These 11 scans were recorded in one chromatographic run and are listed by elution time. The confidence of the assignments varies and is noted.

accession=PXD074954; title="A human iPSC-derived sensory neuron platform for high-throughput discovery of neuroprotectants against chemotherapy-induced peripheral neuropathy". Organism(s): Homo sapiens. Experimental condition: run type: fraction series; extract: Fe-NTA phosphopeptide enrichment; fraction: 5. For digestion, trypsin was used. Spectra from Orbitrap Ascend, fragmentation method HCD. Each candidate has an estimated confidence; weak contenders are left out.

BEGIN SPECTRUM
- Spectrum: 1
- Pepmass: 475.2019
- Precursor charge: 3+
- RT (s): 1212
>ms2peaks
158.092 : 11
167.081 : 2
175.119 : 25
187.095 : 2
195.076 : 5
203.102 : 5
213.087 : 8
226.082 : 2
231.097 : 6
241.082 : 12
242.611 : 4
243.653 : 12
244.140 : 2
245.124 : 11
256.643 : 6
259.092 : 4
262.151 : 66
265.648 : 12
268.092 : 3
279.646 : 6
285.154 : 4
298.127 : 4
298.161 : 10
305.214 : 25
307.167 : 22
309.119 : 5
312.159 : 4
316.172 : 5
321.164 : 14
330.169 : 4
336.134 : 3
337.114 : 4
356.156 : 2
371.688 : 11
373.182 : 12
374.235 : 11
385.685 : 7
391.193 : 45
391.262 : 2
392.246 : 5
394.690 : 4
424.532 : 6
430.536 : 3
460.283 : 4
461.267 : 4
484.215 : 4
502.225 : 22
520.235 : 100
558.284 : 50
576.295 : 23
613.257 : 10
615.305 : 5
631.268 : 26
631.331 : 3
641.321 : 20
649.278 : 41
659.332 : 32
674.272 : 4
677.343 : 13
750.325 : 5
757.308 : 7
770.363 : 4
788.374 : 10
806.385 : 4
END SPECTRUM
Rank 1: (+304.21)-SS(+79.97)DTEEESR - 0.95
Intensity explained: 60%; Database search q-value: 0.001; Observed mass: 1422.584 Da
What each peak is:
158.092 y1-NH3
175.119 y1
187.095 y3-H2O++
203.102 internal-TE-CO
213.087 internal-TE-H2O
231.097 internal-TE
241.082 internal-EE-H2O
244.140 y2-H2O
245.124 y2-NH3
259.092 internal-EE
262.151 y2
305.214 cleaved tag
373.182 y3-H2O
391.193 y3
392.246 b1
461.267 b2-H3PO4
502.225 y4-H2O
520.235 y4
576.295 b3-H3PO4
631.268 y5-H2O
649.278 y5
674.272 b3
677.343 b4-H3PO4
750.325 y6
757.308 b4-H2O
806.385 b5-H3PO4

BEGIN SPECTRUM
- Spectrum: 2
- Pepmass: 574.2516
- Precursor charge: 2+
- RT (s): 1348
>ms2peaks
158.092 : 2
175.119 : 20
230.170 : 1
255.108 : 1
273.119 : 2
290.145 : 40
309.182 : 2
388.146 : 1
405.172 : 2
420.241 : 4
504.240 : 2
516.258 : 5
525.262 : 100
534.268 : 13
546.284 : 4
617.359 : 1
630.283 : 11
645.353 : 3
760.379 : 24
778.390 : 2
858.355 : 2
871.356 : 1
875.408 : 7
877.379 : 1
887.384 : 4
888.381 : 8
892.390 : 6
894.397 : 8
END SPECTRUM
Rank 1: (+304.21)-DGS(+79.97)VDDR - 0.98
Intensity explained: 80%; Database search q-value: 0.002; Observed mass: 1146.489 Da
What each peak is:
158.092 y1-NH3
175.119 y1
273.119 y2-NH3
290.145 y2
388.146 y3-NH3
405.172 y3
420.241 b1
504.240 y4
525.262 prec-H3PO4++
546.284 b3-H3PO4
630.283 y6-H3PO4
645.353 b4-H3PO4
760.379 b5-H3PO4
858.355 b5
875.408 b6-H3PO4

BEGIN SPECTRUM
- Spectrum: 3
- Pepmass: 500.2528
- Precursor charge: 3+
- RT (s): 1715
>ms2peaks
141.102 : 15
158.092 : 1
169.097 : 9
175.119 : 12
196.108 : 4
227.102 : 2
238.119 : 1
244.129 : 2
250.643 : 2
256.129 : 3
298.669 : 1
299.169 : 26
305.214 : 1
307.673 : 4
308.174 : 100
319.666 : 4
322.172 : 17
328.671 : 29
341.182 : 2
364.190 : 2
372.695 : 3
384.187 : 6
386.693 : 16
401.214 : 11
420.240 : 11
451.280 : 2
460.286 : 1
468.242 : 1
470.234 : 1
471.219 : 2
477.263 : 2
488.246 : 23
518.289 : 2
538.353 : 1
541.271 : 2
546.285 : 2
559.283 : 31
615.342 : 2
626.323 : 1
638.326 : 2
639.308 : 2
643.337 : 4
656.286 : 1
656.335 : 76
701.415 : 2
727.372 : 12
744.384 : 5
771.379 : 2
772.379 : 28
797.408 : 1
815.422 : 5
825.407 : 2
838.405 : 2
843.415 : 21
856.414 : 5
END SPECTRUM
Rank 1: no reliable match
Observed mass: 1497.737 Da

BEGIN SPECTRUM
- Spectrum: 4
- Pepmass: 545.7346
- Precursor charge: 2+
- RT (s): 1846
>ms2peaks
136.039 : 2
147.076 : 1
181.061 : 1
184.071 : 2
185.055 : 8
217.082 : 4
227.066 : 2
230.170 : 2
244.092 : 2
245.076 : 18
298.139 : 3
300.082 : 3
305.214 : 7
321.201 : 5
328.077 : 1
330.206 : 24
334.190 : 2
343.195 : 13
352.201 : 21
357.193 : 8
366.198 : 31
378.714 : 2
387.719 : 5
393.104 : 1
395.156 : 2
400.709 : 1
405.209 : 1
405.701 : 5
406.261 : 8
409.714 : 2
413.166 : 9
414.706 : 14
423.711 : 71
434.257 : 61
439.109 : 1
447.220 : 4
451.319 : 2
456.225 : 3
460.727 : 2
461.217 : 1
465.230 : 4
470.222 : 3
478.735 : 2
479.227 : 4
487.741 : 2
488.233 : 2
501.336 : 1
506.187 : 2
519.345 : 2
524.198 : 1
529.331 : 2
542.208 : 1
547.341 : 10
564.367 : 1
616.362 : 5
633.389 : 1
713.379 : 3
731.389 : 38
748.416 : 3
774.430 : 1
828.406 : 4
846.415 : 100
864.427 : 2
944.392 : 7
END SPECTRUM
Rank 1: no confident match
Observed mass: 1089.455 Da

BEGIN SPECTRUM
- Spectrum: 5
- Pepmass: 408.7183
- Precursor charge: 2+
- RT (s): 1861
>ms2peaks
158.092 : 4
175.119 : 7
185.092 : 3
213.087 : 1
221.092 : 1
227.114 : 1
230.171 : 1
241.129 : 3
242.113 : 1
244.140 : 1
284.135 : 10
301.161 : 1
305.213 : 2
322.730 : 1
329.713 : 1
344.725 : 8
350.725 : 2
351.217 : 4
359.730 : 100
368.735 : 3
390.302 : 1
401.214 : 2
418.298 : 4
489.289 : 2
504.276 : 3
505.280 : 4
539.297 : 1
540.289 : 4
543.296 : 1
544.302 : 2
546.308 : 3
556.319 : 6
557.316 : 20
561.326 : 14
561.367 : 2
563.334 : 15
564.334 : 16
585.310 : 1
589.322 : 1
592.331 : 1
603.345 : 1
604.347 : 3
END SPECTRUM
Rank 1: no reliable match
Observed mass: 815.422 Da

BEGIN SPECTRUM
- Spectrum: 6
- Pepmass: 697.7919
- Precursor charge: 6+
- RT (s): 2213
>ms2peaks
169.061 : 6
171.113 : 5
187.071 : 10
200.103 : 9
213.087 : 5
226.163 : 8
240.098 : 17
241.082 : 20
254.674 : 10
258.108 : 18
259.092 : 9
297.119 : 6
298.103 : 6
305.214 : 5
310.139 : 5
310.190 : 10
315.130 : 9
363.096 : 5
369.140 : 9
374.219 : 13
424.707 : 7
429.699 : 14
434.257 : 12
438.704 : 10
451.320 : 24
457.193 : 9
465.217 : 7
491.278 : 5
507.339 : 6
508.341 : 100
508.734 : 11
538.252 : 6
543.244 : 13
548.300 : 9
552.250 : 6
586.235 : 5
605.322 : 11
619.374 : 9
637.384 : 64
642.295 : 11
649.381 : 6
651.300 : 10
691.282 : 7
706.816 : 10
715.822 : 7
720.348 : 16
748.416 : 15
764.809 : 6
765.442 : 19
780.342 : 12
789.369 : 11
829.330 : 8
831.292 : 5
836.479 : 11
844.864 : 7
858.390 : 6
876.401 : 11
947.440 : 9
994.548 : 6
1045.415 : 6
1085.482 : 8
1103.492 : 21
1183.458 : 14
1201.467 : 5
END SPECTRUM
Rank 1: (+304.21)-EGGGDS(+79.97)SASS(+79.97)PTEEEQEQGEIGAC(+57.02)SDEGTAQEGK(+304.21) - 0.45; alternatively (+304.21)-EGGGDS(+79.97)SAS(+79.97)SPTEEEQEQGEIGAC(+57.02)SDEGTAQEGK(+304.21) - 0.20; alternatively (+304.21)-EGGGDSS(+79.97)ASS(+79.97)PTEEEQEQGEIGAC(+57.02)SDEGTAQEGK(+304.21) - 0.15; alternatively (+304.21)-EGGGDSS(+79.97)AS(+79.97)SPTEEEQEQGEIGAC(+57.02)SDEGTAQEGK(+304.21) - 0.05; alternatively something unlisted - 0.15
Positional isomers that this scan does not fully resolve.
Observed mass: 4180.708 Da
What each peak is, assuming the first:
169.061 internal-GE-H2O
171.113 internal-IG
187.071 internal-GE
200.103 internal-AQ
226.163 y1++
240.098 internal-EQ-H2O
241.082 internal-EE-H2O
254.674 y2++
258.108 internal-EQ
259.092 internal-EE
297.119 internal-EQG-H2O
305.214 cleaved tag
310.190 y3-H2O++
315.130 internal-EQG
363.096 internal-C(+57.02)SD
374.219 y4-H2O++
434.257 b1
451.320 y1
457.193 internal-PTEE
491.278 b2
508.341 y2
548.300 b3
586.235 internal-PTEEE
605.322 b4
619.374 y3-H2O
637.384 y3
720.348 b5
748.416 y4-NH3
765.442 y4
789.369 b6-H3PO4
836.479 y5
876.401 b7-H3PO4
947.440 b8-H3PO4
994.548 y7
1045.415 b8
1201.467 b10-H3PO4

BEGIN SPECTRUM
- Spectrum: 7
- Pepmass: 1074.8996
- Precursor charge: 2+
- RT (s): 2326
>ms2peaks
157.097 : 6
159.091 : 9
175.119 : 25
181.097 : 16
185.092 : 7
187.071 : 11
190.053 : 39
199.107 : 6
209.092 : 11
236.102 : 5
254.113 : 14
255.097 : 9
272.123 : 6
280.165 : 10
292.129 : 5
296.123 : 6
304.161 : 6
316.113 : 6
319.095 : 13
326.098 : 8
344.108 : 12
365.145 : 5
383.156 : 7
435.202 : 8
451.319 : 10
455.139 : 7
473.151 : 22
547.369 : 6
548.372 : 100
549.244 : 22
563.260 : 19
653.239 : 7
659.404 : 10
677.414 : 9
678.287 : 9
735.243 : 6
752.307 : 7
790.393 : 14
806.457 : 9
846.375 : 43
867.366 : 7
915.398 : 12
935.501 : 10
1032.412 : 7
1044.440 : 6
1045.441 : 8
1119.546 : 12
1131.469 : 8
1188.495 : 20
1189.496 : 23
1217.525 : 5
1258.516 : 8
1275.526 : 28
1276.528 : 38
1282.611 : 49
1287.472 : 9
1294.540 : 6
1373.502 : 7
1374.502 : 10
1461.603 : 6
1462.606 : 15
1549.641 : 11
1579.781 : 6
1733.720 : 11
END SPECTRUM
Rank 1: (+42.01)-M(+15.99)EPSSWSGSES(+79.97)PAENMER - 0.98
Intensity explained: 42%; Observed mass: 2147.785 Da
What each peak is:
159.091 Imm-W
175.119 y1
190.053 b1
254.113 internal-PSS-H2O
255.097 b2-CH4SO
272.123 internal-PSS
304.161 y2
319.095 b2
435.202 y3
549.244 y4
678.287 y5
846.375 y7
915.398 y8-H3PO4
1044.440 y9-H3PO4
1045.441 y9-H3PO4 isotope
1131.469 y10-H3PO4
1188.495 y11-H3PO4
1189.496 y11-H3PO4 isotope
1275.526 y12-H3PO4
1276.528 y12-H3PO4 isotope
1373.502 y12
1374.502 y12 isotope
1461.603 y13-H3PO4

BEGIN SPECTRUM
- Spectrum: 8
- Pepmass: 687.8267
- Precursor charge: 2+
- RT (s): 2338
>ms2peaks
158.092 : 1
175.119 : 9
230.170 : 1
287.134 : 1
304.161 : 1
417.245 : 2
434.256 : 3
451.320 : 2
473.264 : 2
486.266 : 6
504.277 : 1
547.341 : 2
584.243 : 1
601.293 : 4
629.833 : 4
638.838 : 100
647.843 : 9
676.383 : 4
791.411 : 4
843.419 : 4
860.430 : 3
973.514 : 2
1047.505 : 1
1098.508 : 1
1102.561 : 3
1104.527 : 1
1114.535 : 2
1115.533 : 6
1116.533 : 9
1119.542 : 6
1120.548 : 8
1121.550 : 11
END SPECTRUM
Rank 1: (+304.21)-ELEDS(+79.97)LER - 0.99
Intensity explained: 69%; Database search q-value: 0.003; Observed mass: 1373.639 Da
What each peak is:
158.092 y1-NH3
175.119 y1
287.134 y2-NH3
304.161 y2
417.245 y3
434.256 b1
486.266 y4-H3PO4
547.341 b2
584.243 y4
601.293 y5-H3PO4
638.838 prec-H3PO4++
676.383 b3
791.411 b4
843.419 y7-H3PO4
860.430 b5-H3PO4
973.514 b6-H3PO4
1102.561 b7-H3PO4

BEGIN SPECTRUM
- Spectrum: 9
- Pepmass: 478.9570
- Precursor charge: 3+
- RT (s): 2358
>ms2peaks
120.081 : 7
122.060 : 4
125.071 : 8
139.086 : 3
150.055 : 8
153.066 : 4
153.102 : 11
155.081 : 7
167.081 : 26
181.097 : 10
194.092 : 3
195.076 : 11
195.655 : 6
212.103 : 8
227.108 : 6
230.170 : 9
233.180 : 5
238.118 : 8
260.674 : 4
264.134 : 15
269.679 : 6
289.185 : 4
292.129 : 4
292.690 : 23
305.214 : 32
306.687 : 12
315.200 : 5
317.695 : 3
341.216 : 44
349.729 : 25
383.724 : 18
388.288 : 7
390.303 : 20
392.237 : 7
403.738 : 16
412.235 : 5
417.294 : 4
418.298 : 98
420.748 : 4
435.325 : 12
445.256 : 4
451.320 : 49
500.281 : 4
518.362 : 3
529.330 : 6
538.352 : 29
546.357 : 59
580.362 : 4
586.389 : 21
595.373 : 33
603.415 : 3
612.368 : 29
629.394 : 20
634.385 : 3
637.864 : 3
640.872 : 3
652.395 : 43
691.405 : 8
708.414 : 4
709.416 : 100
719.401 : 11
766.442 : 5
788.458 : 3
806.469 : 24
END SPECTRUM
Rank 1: (+304.21)-LPPGWEK(+304.21) - 0.60; alternatively something unlisted - 0.40
Observed mass: 1433.849 Da
What each peak is:
305.214 cleaved tag
383.724 y3++
390.303 a1
412.235 y4++
418.298 b1
451.320 y1
500.281 y6-H2O++
580.362 y2
766.442 y3

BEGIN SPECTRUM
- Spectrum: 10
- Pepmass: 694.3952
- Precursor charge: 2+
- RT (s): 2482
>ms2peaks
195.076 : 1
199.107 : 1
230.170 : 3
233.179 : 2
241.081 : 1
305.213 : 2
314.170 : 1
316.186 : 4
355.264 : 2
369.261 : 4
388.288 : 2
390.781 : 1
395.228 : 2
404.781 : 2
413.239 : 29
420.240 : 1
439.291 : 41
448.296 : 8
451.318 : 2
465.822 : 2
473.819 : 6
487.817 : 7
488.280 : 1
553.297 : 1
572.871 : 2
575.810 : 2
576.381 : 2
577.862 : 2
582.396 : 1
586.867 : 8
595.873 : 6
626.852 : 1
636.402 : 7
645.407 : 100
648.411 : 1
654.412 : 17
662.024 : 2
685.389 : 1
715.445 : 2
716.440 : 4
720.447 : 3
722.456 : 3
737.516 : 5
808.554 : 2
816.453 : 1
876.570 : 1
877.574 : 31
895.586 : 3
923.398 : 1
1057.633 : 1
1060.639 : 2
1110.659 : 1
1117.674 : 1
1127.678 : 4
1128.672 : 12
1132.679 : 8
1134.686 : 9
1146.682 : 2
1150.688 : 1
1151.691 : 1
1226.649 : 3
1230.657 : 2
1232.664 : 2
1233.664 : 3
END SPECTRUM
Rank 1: (+304.21)-K(+304.21)AS(+79.97)PPTV - 0.90
Intensity explained: 50%; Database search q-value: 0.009; Observed mass: 1386.776 Da
What each peak is:
199.107 internal-PT
305.213 cleaved tag
316.186 y3
395.228 y4-H2O
413.239 y4
487.817 b4-H3PO4++
553.297 y6-H3PO4
586.867 b6-H3PO4++
626.852 b6-H2O++
645.407 prec-H3PO4++
685.389 prec-H2O++
737.516 b1
808.554 b2
877.574 b3-H3PO4

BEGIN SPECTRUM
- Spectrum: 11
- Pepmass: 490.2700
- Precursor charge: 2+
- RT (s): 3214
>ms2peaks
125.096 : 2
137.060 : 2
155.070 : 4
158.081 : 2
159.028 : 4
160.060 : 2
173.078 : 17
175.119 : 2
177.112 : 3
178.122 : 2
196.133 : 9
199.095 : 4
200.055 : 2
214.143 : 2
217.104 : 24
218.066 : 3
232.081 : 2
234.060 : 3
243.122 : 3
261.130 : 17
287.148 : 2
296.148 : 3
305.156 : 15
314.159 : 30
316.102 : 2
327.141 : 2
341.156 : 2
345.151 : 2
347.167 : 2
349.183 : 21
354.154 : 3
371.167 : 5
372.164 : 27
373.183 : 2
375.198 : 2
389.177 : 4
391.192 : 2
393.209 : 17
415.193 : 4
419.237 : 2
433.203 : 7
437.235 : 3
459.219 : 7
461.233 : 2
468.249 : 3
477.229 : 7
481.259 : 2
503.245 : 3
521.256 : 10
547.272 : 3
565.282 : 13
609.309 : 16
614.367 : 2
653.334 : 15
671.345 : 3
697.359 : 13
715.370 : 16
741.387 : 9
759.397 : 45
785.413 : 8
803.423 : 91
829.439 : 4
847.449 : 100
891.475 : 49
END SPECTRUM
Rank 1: not identified
Observed mass: 978.525 Da